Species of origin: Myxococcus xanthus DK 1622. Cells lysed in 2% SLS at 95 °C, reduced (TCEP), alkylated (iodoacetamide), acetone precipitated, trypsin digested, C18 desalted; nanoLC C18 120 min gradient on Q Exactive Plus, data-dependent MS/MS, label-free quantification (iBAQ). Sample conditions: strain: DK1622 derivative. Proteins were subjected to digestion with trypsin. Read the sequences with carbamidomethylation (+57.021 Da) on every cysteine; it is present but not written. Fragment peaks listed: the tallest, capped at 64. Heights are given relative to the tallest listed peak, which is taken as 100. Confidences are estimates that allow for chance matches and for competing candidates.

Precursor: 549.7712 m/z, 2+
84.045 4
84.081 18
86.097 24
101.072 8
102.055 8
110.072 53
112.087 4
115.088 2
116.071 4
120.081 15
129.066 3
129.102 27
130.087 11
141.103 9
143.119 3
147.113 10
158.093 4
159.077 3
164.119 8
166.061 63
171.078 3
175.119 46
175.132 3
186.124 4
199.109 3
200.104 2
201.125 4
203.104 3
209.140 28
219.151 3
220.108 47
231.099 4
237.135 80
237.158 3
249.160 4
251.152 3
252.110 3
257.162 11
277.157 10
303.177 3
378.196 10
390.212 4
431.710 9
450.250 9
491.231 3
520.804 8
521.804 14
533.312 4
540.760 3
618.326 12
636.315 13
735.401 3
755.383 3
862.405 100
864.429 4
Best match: VHPEGEAGFR (confidence 0.90)
Theoretical neutral mass: 1097.5254 Da
Bonds covered: 4 of 9
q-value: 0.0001
Source protein: Non-ribosomal peptide synthase (MXAN_4601, Q1D3K4)
Protein positions: 757-766
Species: Myxococcus xanthus
Neutral mass: 1097.528 Da
Ions assigned:
84.045 → E-H2O immonium
101.072 → internal AG-CO
102.055 → E immonium
110.072 → H immonium
112.087 → R-NH3 immonium
120.081 → F immonium
129.066 → internal AG
158.093 → y1-NH3+
175.119 → y1+
209.140 → a2+
237.135 → b2+
431.710 → y8++
450.250 → y4+
491.231 → y9-H2O++
540.760 → precursor-H2O++
636.315 → y6+
862.405 → y8+